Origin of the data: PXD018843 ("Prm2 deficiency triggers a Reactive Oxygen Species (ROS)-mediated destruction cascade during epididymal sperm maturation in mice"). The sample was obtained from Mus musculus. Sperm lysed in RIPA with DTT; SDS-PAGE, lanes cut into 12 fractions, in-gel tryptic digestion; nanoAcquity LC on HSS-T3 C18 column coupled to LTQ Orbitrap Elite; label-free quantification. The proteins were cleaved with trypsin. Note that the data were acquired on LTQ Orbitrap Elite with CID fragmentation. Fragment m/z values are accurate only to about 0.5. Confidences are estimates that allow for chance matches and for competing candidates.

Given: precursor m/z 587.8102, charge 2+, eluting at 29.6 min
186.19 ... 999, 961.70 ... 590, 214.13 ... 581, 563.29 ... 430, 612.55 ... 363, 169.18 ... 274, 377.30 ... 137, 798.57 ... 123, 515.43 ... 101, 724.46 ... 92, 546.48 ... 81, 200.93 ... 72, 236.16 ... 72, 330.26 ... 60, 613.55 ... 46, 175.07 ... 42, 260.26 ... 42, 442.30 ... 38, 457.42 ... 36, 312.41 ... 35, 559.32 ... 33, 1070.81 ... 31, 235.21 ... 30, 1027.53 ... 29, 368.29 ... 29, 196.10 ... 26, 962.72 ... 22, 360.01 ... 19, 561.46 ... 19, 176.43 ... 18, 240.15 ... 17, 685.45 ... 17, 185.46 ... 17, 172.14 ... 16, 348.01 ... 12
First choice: NVYGEPPSLAK - fairly high
Modified residues: none
Monoisotopic mass: 1173.6030 Da
Error: +2.4 ppm
Organism: Mus musculus
Observed mass: 1173.606 Da
Order not fixed by the main ion series: N1-V2, G4-E5, P7-K11
Peaks accounted for: 186.19 = a2, 196.10 = b2-H2O, 214.13 = b2, 377.30 = b3, 515.43 = y5, 546.48 = b5-NH3, 563.29 = b5, 612.55 = y6, 613.55 = y6 M+1, 724.46 = y7-NH3, 798.57 = y8, 961.70 = y9, 962.72 = y9 M+1